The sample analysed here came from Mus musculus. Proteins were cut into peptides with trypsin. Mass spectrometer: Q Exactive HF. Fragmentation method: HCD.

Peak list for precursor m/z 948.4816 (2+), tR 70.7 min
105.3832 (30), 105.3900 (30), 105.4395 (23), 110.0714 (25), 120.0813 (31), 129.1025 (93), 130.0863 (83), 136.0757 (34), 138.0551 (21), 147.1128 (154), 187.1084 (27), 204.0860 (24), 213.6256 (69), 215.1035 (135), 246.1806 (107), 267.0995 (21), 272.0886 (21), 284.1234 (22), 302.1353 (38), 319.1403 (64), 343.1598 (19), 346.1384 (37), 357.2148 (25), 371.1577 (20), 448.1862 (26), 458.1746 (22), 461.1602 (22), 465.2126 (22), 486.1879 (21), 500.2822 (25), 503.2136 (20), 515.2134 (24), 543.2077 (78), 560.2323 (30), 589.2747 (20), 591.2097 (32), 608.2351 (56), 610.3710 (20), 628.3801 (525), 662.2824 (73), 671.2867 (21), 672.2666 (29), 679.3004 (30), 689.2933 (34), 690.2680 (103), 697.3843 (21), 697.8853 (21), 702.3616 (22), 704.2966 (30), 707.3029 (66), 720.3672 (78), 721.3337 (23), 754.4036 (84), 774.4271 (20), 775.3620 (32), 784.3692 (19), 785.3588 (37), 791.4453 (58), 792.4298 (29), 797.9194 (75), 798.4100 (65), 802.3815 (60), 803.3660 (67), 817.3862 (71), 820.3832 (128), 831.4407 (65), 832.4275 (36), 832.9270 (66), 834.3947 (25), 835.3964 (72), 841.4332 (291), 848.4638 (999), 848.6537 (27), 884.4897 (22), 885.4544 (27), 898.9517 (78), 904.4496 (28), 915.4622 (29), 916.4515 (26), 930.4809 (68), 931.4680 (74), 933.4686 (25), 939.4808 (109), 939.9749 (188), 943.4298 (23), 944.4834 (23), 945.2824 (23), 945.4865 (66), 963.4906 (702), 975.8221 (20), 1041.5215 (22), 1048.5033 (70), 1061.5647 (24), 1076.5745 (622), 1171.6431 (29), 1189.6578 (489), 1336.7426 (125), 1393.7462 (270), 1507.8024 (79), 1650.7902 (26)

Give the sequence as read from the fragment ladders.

The 2+ precursor at m/z 948.4816 corresponds to a neutral mass of 1894.949 Da.

The y-ion series, read from the C-terminus, with a start of 19.018 (water plus a proton):
y1 147.1128: +128.0950 = K
y2 246.1806: +99.0678 = V
y 628.3801: +382.1995 = unidentified residues
y 791.4453: +163.0652 = Y
y 848.4638: +57.0185 = G
y 963.4906: +115.0268 = D
y 1076.5745: +113.0839 = L/I
y 1189.6578: +113.0833 = L/I
y 1336.7426: +147.0848 = F
y 1393.7462: +57.0036 = G
y 1507.8024: +114.0562 = N
Whole peptide (MH+) minus the last y ion: 388.15 = unidentified residues

b ladder, starting at 1.007 for a proton, read from the N-terminus:
b2 215.1035: +214.0962 = a gap (could be D + V, in either order)
b3 302.1353: +87.0318 = S
b5 503.2136: +201.0783 = a gap (could be N + S, in either order)
b6 560.2323: +57.0187 = G
b7 707.3029: +147.0706 = F
b8 820.3832: +113.0803 = L/I
b9 933.4686: +113.0854 = L/I
b10 1048.5033: +115.0347 = D
b 1650.7902: +602.2869 = unidentified residues
The whole peptide (MH+ - H2O) lies 227.16 above the last b ion, matching a gap (could be A + R, or K + V, in either order)

Across the two ladders, b 302.1353 to the complement of y 1507.8024: 87.03 = S

Together the steps give (214.0962 Da)SSNGFLLDGY(382.1995 Da)VK, with each open stretch written as its mass. Each L may be isoleucine.

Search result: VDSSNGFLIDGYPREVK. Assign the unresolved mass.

214.0962 Da is VD, whose residues add up to 214.095.
382.1995 Da is PRE, whose residues add up to 382.196.
Total: 1894.942 Da calculated, 1894.949 Da from the precursor.

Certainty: firm, 99%
Fragment annotation: Imm-F at 120.0813, y1-H2O at 129.1025, y1-NH3 at 130.0863, Imm-Y at 136.0757, y1 at 147.1128, a2 at 187.1084, b2 at 215.1035, y2 at 246.1806, b3-H2O at 284.1234, b3 at 302.1353, int(NGF) at 319.1403, int(SSNG) at 346.1384, y3-H2O at 357.2148, b4-H2O at 371.1577, b5-NH3 at 486.1879, b5 at 503.2136, b6-NH3 at 543.2077, b6 at 560.2323, y5-H2O at 610.3710, y5 at 628.3801, b7-H2O at 689.2933, b7-NH3 at 690.2680, y12 2+ at 697.3843, y12 2+ 13C at 697.8853, b7 at 707.3029, y13 2+ at 754.4036, y6-NH3 at 774.4271, y6 at 791.4453, y14 2+ at 797.9194, b8-H2O at 802.3815, b8-NH3 at 803.3660, b15-NH3 2+ at 817.3862, b8 at 820.3832, y7-NH3 at 831.4407, y15-H2O 2+ at 832.4275, y15-NH3 2+ at 832.9270, y15 2+ at 841.4332, y7 at 848.4638, y16 2+ at 898.9517, b9-H2O at 915.4622, b9-NH3 at 916.4515, b9 at 933.4686, precursor-H2O 2+ at 939.4808, precursor-NH3 2+ at 939.9749, y8-H2O at 945.4865, y8 at 963.4906, b10 at 1048.5033, y9 at 1076.5745, y10-H2O at 1171.6431, y10 at 1189.6578, y11 at 1336.7426, y12 at 1393.7462, y13 at 1507.8024, b15 at 1650.7902